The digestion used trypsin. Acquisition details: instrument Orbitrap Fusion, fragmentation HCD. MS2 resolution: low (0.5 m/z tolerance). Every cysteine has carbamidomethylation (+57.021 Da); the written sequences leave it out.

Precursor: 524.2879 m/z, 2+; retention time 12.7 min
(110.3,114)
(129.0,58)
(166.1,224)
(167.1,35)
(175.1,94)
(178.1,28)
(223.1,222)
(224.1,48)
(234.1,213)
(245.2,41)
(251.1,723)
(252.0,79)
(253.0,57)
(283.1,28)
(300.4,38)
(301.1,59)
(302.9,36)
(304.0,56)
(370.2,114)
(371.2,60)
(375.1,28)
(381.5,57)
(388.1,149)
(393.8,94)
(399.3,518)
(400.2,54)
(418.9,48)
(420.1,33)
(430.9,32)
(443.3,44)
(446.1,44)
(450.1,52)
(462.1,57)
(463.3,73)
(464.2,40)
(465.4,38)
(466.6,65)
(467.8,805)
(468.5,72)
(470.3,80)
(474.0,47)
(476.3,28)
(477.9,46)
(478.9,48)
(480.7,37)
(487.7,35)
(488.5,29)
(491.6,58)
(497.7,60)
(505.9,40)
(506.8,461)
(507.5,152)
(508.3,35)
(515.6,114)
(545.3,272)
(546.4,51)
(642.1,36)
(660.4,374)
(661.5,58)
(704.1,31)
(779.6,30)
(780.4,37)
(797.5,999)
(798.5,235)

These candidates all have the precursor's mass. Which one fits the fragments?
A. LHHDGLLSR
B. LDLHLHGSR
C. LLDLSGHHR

It's A: LHHDGLLSR.

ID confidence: confident, 99%
Fragment ions: 110.3 (immonium H) | 175.1 (y1) | 223.1 (a2) | 234.1 (b2-NH3) | 251.1 (b2) | 370.2 (b3-H2O) | 388.1 (b3) | 393.8 (b7++) | 399.3 (y7++) | 467.8 (y8++) | 470.3 (y4-H2O) | 515.6 (precursor-H2O++) | 545.3 (y5) | 546.4 (y5 iso1) | 660.4 (y6) | 661.5 (y6 iso1) | 780.4 (y7-NH3) | 797.5 (y7) | 798.5 (y7 iso1)